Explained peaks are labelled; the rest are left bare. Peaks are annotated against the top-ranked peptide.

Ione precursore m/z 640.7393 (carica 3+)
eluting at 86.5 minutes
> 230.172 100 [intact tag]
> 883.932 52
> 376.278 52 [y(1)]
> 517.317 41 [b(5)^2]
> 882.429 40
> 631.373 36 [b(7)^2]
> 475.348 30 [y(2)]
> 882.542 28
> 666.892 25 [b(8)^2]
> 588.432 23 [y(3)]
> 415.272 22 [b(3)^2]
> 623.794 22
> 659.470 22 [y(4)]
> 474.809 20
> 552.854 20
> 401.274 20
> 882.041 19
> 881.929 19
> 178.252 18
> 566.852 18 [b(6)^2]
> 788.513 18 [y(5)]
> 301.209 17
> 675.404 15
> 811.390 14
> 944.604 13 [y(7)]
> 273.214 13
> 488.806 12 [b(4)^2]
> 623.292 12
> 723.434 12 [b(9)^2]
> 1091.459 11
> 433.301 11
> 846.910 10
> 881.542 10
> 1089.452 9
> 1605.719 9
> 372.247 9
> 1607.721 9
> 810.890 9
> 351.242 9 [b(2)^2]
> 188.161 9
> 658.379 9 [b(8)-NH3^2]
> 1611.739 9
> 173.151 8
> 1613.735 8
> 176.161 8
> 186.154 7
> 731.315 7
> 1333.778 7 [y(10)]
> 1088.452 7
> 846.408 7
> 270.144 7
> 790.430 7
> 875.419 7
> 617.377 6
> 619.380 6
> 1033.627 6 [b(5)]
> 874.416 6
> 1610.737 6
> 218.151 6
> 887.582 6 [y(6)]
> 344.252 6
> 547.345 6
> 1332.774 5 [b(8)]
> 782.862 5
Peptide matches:
1. [TMT6plex]-K[TMT6plex]NQFGVEALVK[TMT6plex] (confidence 99%)
Formula: C80[13C]12H153N18[15N]3O22 | Calculated mass: 1919.1813 Da | Bonds covered: 10 of 10 | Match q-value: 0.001 | Protein: ABC transporter related (Dhaf_2276, B8FSU6) | Observed mass: 1919.196 Da | Stretches of unproven order: none

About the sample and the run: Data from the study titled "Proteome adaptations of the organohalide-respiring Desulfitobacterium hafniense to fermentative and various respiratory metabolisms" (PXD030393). Origin (species): Desulfitobacterium hafniense DCB-2. Sample details: strain: DCB-2; material: cells; extract: OFF-Gel peptide fraction; fraction: 11. Digestion protease: trypsin. Instrument used: Orbitrap Fusion Lumos. Fragmentation used: HCD.